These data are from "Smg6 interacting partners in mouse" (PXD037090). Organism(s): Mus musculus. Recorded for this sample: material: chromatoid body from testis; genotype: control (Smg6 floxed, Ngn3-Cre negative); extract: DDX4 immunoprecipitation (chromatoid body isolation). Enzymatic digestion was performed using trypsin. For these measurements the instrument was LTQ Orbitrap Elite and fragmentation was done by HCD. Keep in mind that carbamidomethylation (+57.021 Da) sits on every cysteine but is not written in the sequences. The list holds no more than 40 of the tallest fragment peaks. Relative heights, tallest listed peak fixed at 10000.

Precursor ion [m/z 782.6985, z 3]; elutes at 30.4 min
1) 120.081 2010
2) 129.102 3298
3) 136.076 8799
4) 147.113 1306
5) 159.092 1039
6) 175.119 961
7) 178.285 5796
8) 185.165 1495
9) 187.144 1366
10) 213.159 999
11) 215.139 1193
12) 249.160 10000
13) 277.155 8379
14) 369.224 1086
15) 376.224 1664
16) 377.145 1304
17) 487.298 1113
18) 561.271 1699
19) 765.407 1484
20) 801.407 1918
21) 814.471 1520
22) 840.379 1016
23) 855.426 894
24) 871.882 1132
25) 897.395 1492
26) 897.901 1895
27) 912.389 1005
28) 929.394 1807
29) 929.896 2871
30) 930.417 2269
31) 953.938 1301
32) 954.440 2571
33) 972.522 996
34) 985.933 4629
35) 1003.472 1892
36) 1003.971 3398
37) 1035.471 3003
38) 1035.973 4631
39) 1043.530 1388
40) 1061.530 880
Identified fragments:
ion	m/z
y1 +K	147.113
y5	561.271
y8 +M[Oxidation]GF	912.389
y15++	871.882
y16++ +D	929.394
y17++ +L	985.933
y18++ +V	1035.471
b2 +YL	277.155
b3 +V	376.224
y1-H2O	129.102
y16-CH4SO++	897.395
y17-CH4SO++	953.938
y18-CH4SO++	1003.472
a2	249.160
int LV-CO	185.165
int LV	213.159
F immonium	120.081
Y immonium	136.076
y16-CH4SO++ iso1	897.901
y16++ iso1	929.896
y17-CH4SO++ iso1	954.440
y18-CH4SO++ iso1	1003.971
y18++ iso1	1035.973
Assignment: YLVLDEADRMLDM[Oxidation]GFGPEMK
Confidence: very likely, 85%
Lower-ranked matches: none of these (long shot, 15%)
Mods: oxidation on M13
Elemental formula: C102H160N24O33S3
Precursor mass error: -0.2 ppm
Share of listed intensity explained: 73%
Protein: ATP-dependent RNA helicase DDX4 (Ddx4, Q61496)
Taxon: Mus musculus